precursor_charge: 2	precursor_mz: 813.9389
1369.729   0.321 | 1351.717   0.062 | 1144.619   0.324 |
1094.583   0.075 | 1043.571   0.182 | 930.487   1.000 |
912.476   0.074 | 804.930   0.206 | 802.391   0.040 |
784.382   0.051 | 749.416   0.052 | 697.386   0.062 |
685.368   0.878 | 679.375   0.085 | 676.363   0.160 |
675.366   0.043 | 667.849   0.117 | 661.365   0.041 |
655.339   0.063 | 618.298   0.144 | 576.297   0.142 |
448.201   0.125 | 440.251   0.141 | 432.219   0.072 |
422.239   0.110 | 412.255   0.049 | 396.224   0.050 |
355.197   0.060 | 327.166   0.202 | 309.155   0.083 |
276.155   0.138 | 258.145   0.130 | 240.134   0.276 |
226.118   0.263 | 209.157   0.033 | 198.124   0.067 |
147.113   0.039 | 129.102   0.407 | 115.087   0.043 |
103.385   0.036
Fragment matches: y1 147.113 | y2 276.155 | y4 448.201 | y5 576.297 | y6 675.366 | y9 930.487 | y10 1043.571 | y11 1144.619 | y13 1369.729 | y13^2+ 685.368 | y14^2+ 749.416 | b2 258.145 | b3 355.197 | b6 697.386 | b13 1351.717 | b13^2+ 676.363 | y1-H2O 129.102 | y9-H2O 912.476 | b2-H2O 240.134 | b6-H2O 679.375 | b13-NH3^2+ 667.849 | parent-H2O^2+ 804.930 | int. PQ-CO 198.124 | int. PQ 226.118 | int. PQT-H2O 309.155 | int. PQT 327.166 | int. PQTL 440.251
Match: EKPQTLPSAVKGDEK
Confidence: secure, 99%
Modified residues: none | Formula: C70H119N19O25 | Calculated mass: 1625.8625 Da | Precursor mass error: +0.5 ppm | Share of listed intensity explained: 87% | Backbone bonds with an ion: 11 of 14 | Protein: Nuclear inhibitor of protein phosphatase 1 (PPP1R8, Q12972) | Protein positions: 128-142 | Organism: Homo sapiens | Neutral mass: 1625.863 Da

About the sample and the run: The sample comes from Homo sapiens. Experimental condition: material: right atrium biopsy; clinical group: mitral valve regurgitation; fraction: 6. Digestion of the proteins employed trypsin. For these measurements the instrument was Q Exactive and fragmentation was done by HCD.